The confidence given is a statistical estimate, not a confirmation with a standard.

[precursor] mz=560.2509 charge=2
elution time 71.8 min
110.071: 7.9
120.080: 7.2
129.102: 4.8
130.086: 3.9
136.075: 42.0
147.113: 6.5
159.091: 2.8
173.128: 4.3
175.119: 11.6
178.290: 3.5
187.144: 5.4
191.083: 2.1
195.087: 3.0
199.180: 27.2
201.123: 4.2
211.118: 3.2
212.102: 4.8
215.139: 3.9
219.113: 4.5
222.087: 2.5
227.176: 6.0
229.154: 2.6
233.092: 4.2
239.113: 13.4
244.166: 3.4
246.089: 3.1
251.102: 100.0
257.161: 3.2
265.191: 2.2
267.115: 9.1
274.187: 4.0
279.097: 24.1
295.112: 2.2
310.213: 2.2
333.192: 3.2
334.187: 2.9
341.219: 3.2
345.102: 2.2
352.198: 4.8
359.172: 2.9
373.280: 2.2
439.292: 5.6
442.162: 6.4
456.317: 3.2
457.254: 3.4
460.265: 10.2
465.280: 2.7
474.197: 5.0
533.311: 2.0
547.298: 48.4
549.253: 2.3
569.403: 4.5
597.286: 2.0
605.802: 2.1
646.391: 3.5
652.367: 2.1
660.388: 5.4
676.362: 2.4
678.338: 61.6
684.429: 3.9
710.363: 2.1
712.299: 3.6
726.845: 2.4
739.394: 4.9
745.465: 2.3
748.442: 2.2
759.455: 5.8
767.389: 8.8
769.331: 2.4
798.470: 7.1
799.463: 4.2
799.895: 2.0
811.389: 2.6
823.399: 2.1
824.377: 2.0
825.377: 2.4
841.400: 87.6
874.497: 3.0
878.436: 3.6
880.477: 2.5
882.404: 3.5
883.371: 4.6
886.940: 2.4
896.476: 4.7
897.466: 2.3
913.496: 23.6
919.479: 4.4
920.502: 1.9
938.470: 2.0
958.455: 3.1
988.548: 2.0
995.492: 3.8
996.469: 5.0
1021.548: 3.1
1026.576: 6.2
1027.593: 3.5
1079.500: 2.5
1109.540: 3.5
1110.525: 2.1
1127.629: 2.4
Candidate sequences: {"DYYMSWVR": "very high"}
PTMs: none
Calculated mass: 1118.4855 Da
Share of listed intensity explained: 54%
Bond coverage: 6 of 7
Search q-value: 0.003
Termini: one end was not made by the enzyme
Order taken from the database: D1-Y2
Matched peaks:
136.075: immonium Y
159.091: immonium W
175.119: y1
251.102: a2
257.161: y2-NH3
267.115: internal YM-CO
274.187: y2
279.097: b2
295.112: internal YM
442.162: b3
460.265: y3
547.298: y4
678.338: y5
824.377: y6-NH3
841.400: y6

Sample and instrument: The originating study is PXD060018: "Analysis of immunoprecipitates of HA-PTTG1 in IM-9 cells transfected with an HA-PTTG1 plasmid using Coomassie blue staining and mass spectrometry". The origin of the sample is Homo sapiens. Sample conditions: strain: IM-9; material: cells; genotype: overexpression of HA-PTTG1; treatment: anti-HA immunoprecipitation (bait HA-PTTG1); extract: anti-HA agarose immunoprecipitate, SDS-PAGE gel bands. The digestion used trypsin. Acquisition details: instrument LTQ Orbitrap, fragmentation HCD.